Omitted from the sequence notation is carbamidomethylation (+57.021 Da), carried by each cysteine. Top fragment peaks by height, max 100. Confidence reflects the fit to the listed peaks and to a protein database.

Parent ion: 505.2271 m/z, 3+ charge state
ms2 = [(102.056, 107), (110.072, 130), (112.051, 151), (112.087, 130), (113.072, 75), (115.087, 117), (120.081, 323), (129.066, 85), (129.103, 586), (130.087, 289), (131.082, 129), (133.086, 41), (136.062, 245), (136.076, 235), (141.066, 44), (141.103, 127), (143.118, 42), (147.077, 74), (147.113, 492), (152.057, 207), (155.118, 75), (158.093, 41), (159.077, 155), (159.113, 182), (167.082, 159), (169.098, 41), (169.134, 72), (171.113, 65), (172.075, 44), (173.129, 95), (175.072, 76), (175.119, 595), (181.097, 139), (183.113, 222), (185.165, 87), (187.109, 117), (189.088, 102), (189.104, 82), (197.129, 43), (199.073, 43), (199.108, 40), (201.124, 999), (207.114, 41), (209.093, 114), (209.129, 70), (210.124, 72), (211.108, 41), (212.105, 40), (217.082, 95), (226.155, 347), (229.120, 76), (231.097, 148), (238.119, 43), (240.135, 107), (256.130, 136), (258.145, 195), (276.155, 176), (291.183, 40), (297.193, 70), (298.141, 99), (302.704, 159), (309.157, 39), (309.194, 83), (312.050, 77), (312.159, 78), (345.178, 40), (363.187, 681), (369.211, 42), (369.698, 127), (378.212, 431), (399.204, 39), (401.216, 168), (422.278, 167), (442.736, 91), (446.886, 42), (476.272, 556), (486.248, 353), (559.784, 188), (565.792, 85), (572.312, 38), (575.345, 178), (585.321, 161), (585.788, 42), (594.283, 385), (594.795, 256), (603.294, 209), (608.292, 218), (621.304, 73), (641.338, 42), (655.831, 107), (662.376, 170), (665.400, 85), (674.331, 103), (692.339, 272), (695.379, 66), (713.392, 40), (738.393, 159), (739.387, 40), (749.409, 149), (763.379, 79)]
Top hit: DLS(ph)FSEPTRPER - 99%
Modified residues: phosphorylation on S3 | Backbone bonds with an ion: 7 of 11
Fragment ions: 175.119 is y1; 401.216 is y3; 378.212 is y6^2; 442.736 is y7^2; 486.248 is y8^2; 559.784 is y9^2; 229.120 is b2; 158.093 is y1-17; 641.338 is y5-17; 738.393 is y6-17; 369.211 is y6-18^2; 369.698 is y6-17^2; 211.108 is b2-18; 298.141 is b3-98; 201.124 is a2; 102.056 is imm(E); 112.087 is imm(R-17); 120.081 is imm(F); 739.387 is y6-17+i

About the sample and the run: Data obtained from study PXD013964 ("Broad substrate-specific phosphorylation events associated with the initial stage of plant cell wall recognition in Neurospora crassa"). Species of origin: Neurospora crassa. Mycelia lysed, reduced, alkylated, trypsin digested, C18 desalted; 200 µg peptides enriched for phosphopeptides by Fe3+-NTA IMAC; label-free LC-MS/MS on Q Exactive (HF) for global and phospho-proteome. Recorded for this sample: strain: FGSC 2489; genotype: wild type; medium: Vogel's salts, pre-grown on 2% sucrose; treatment: D-xylose; dose: 2 mM; time: 2 minute; extract: IMAC phosphopeptide enrichment.